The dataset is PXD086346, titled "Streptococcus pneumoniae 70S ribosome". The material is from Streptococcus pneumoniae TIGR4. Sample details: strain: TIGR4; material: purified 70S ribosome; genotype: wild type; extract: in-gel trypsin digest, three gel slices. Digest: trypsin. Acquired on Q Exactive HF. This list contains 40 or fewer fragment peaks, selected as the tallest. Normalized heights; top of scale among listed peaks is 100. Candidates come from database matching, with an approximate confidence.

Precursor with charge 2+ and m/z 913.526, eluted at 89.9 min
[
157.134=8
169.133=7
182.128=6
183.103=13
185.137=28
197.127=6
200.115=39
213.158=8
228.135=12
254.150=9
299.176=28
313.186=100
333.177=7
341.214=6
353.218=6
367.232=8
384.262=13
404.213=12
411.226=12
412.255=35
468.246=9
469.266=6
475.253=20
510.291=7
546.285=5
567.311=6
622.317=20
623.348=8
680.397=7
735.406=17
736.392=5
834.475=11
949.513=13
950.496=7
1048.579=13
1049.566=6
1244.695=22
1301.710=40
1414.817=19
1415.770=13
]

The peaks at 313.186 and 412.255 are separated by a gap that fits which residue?
Gap: 99.069 | Match: valine (V) | Residue mass: 99.068

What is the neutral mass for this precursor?
Evaluating 2 × (m/z − 1.00728) gives 1825.037 Da.

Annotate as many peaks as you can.
y_3 333.177
y_4 404.213
y_5 475.253
y_6 622.317
y_7 735.406
y_8 834.475
y_9 949.513
y_10 1048.579
y_12 1244.695
y_13 1301.710
y_14 1414.817
b_3 313.186
b_4 412.255
a_2 157.134
a_4 384.262
internal VI 213.158
internal QV 228.135
internal GPV 254.150
internal GPVV 353.218
internal PVVD 411.226
internal PVVDV 510.291

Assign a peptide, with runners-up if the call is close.
IAQVIGPVVDVLFAAGEK
P(correct): 99%
Alternative assignments: none